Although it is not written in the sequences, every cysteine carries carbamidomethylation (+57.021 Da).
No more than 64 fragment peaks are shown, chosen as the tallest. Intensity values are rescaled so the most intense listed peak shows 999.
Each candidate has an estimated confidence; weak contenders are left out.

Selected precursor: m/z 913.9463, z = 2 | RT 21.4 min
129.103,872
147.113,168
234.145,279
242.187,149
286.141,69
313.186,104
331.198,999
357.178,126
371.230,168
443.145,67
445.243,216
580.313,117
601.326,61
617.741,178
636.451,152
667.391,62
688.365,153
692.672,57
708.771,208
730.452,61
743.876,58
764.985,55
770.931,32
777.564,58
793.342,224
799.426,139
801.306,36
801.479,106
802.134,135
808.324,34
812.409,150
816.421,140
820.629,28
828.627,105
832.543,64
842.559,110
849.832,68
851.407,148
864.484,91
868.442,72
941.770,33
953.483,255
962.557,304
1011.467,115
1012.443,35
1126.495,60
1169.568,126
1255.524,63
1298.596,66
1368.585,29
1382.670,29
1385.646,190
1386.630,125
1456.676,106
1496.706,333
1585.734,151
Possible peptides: {"LKEASETDHQSGVNPSK": 0.99}
Monoisotopic mass: 1825.8806 Da
Precursor mass error: -1.4 ppm
Matched intensity: 58%
Backbone bonds with an ion: 13 of 16
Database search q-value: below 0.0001
Labelled peaks:
| m/z | ion |
|---|---|
| 129.103 | y1-18 |
| 147.113 | y1 |
| 234.145 | y2 |
| 242.187 | b2 |
| 313.186 | y3-18 |
| 331.198 | y3 |
| 371.230 | b3 |
| 445.243 | y4 |
| 601.326 | y6 |
| 688.365 | y7 |
| 816.421 | y8 |
| 953.483 | y9 |
| 1011.467 | b9 |
| 1169.568 | y11 |
| 1298.596 | y12 |
| 1368.585 | y13-17 |
| 1382.670 | b13 |
| 1385.646 | y13 |
| 1456.676 | y14 |
| 1496.706 | b14 |
| 1585.734 | y15 |

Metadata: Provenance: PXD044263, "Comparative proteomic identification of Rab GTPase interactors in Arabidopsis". Material from Arabidopsis thaliana was analysed. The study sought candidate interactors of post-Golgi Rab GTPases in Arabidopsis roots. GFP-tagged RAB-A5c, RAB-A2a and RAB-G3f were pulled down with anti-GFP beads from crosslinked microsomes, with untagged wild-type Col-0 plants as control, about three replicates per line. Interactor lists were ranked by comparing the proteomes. Sample conditions: strain: Col-0; material: roots; treatment: naphthyl acetic acid; dose: 5 µM; time: 3 days after treatment (17 days growth); medium: 0.3x Murashige and Skoog, 1% sucrose, liquid; extract: anti-GFP co-immunoprecipitation of crosslinked microsomes. The peptides result from digestion with trypsin. The spectra were recorded on Q Exactive.